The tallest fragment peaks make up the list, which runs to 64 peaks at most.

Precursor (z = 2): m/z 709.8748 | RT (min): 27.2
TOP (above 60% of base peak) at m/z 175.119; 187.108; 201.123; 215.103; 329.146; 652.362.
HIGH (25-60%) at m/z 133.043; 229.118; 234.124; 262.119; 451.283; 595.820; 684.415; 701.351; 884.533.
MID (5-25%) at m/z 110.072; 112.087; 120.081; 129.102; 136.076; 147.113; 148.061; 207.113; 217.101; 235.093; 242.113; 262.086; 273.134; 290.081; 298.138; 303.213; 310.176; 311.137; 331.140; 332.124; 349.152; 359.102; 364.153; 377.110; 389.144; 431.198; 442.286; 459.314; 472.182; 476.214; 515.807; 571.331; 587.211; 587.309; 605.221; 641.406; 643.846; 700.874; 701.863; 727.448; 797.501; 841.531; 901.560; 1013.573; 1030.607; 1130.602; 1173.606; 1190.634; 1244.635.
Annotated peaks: [(175.12, "y1"), (303.21, "y2"), (459.31, "y3"), (901.56, "y7"), (451.28, "y7^2+"), (1030.61, "y8"), (515.81, "y8^2+"), (1190.63, "y9"), (595.82, "y9^2+"), (652.36, "y10^2+"), (229.12, "b2"), (389.14, "b3"), (605.22, "b5"), (1244.64, "b10"), (442.29, "y3-NH3"), (571.33, "y4-NH3"), (684.42, "y5-NH3"), (797.50, "y6-NH3"), (884.53, "y7-NH3"), (1013.57, "y8-NH3"), (1173.61, "y9-NH3"), (587.31, "y9-NH3^2+"), (643.85, "y10-NH3^2+"), (587.21, "b5-H2O"), (201.12, "a2"), (700.87, "precursor-H2O^2+"), (262.09, "internal-C(+57.02)E-CO"), (290.08, "internal-C(+57.02)E"), (359.10, "internal-C(+57.02)ES-H2O"), (377.11, "internal-C(+57.02)ES"), (112.09, "immonium R-NH3"), (133.04, "immonium C(cam)")]
Sequence: DIC(+57.02)ESILERKR (confident, 99%)
Modified residues: carbamidomethylation on C3
Molecular formula: C58H103N19O20S
Error: +0.2 ppm
Bond coverage: 8 of 10

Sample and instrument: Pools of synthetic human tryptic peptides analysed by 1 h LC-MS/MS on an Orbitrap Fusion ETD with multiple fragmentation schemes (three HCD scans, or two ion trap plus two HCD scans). The sample: run type: standard. The peptide ions were fragmented by HCD. No biological sample was used; the peptides were synthesised.